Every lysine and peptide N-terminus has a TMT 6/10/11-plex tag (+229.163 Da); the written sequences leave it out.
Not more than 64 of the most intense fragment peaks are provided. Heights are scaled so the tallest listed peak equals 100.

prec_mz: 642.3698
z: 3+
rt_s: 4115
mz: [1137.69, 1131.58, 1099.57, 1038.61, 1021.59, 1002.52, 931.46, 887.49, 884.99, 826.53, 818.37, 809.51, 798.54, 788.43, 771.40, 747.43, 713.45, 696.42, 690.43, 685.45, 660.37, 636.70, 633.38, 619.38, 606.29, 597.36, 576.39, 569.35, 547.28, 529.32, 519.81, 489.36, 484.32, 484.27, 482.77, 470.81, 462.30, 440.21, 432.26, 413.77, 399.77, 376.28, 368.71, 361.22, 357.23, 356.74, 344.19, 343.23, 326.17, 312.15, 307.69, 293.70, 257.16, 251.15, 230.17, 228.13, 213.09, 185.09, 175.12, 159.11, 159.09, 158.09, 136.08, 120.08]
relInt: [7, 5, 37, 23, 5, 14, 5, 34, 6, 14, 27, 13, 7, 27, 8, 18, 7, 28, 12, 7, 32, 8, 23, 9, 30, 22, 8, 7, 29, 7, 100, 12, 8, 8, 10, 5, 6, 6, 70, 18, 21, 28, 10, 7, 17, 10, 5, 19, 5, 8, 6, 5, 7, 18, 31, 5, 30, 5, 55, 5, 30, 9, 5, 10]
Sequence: DRLVLPDVQLDASVR
ID confidence: secure
Mods: only the fixed ones; Molecular formula: C81[13C]4H146N23[15N]O26; Share of listed intensity explained: 73%; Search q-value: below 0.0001; Organism: Equus caballus; Measured neutral mass: 1924.088 Da
Ion assignments: [(175.12, "y1"), (361.22, "y3"), (432.26, "y4"), (547.28, "y5"), (660.37, "y6"), (788.43, "y7"), (887.49, "y8"), (1002.52, "y9"), (1099.57, "y10"), (251.15, "b2++"), (307.69, "b3++"), (713.45, "b4"), (357.23, "b4++"), (826.53, "b5"), (413.77, "b5++"), (462.30, "b6++"), (1038.61, "b7"), (519.81, "b7++"), (1137.69, "b8"), (569.35, "b8++"), (633.38, "b9++"), (747.43, "b11++"), (158.09, "y1-NH3"), (257.16, "y2-NH3"), (344.19, "y3-NH3"), (771.40, "y7-NH3"), (484.27, "b2-NH3"), (597.36, "b3-NH3"), (696.42, "b4-NH3"), (809.51, "b5-NH3"), (1021.59, "b7-NH3"), (685.45, "a4"), (798.54, "a5"), (636.70, "prec-NH3+++"), (185.09, "int. PD-CO"), (213.09, "int. PD"), (228.13, "int. VQ"), (312.15, "int. PDV"), (326.17, "int. LPD"), (440.21, "int. PDVQ"), (230.17, "tag ion")]

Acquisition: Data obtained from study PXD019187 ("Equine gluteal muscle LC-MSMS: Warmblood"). Taxon: Equus caballus. The study asks which molecular changes drive myofibrillar myopathy (MFM) in Warmblood horses. Gluteus medius biopsies from 5 MFM and 4 control Warmblood horses were profiled by TMT10 quantitative proteomics alongside a separate mRNA-seq dataset. For digestion, trypsin was used. Data acquired on Q Exactive HF.